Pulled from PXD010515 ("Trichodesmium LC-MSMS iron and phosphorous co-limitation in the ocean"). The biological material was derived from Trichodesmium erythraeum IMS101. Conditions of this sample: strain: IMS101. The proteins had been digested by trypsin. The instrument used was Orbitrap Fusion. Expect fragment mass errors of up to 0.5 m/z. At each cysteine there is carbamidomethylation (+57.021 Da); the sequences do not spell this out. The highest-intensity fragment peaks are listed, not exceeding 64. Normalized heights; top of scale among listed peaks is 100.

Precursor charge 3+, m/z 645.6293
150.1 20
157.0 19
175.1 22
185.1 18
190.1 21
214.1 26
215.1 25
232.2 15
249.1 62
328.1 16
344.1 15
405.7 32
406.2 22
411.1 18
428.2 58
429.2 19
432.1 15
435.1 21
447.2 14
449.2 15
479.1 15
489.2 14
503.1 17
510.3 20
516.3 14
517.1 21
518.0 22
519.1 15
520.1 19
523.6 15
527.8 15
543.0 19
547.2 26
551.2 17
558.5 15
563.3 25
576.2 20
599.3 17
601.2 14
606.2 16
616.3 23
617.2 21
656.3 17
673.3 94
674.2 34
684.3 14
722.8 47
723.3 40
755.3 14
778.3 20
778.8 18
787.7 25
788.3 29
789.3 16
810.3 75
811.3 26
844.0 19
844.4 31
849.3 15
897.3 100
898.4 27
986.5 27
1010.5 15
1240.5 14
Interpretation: TM(+15.99)IEGFDDISHGGMPVGR [0.99]
Modified residues: oxidation on M2; Elemental formula: C81H127N23O28S2; Monoisotopic mass: 1933.8662 Da; Share of listed intensity explained: 46%; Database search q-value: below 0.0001; Source protein: Circadian clock oscillator protein KaiC (kaiC, Q10Y24); Measured neutral mass: 1933.866 Da
Peak annotations:
y1 175.1
y2 232.2
b2 249.1
b3-H2O 344.1
y8^2 or b7^2 405.7
y4 428.2
y4+i 429.2
y9^2 449.2
y11^2 or b10^2 563.3
y6 616.3
y7-NH3 656.3
y7 673.3
y7+i 674.2
y14^2 722.8
y8 or b7 810.3
y16^2 844.0
y9 897.3
y9+i 898.4
y10 1010.5
y12 1240.5